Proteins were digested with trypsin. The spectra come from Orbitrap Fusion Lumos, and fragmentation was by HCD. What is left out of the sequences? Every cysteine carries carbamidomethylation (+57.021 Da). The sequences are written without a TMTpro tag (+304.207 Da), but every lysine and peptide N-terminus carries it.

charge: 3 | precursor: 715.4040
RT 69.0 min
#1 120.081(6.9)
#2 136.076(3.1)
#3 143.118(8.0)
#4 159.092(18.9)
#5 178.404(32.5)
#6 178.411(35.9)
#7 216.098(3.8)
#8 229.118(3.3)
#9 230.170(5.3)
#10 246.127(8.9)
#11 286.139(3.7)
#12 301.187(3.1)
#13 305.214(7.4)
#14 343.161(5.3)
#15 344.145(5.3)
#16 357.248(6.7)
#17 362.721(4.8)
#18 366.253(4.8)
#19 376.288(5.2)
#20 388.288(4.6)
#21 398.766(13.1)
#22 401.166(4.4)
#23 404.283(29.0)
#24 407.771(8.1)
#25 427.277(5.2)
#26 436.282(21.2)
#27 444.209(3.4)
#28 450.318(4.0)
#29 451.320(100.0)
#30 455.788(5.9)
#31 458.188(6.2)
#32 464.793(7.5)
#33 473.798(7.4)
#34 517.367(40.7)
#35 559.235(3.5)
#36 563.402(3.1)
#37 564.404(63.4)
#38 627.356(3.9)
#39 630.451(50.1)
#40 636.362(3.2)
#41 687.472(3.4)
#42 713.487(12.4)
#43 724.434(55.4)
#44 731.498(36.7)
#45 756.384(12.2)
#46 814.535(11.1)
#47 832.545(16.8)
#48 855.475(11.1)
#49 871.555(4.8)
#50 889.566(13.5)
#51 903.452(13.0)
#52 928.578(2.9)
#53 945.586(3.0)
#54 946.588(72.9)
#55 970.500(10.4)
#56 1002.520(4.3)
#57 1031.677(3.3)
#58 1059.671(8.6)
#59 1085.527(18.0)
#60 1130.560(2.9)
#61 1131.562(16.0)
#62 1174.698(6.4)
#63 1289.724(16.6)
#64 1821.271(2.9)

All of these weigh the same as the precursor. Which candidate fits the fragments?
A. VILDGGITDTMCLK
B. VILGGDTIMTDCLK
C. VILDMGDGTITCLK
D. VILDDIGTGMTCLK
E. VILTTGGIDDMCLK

The answer is E, VILTTGGIDDMCLK.

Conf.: near certain
Peak assignments:
internal TGG: 216.098
internal ID: 229.118
internal GID: 286.139
intact tag: 305.214
internal GGID: 343.161
internal IDD: 344.145
y3(2+): 362.721
a1: 376.288
internal GIDD: 401.166
b1: 404.283
y1: 451.320
b2: 517.367
y2: 564.404
b3: 630.451
b4-H2O: 713.487
y3: 724.434
b4: 731.498
b5-H2O: 814.535
b5: 832.545
y4: 855.475
b6-H2O: 871.555
b6: 889.566
b7-H2O: 928.578
b7: 946.588
y5: 970.500
a8: 1031.677
b8: 1059.671
y6: 1085.527
b9: 1174.698
b10: 1289.724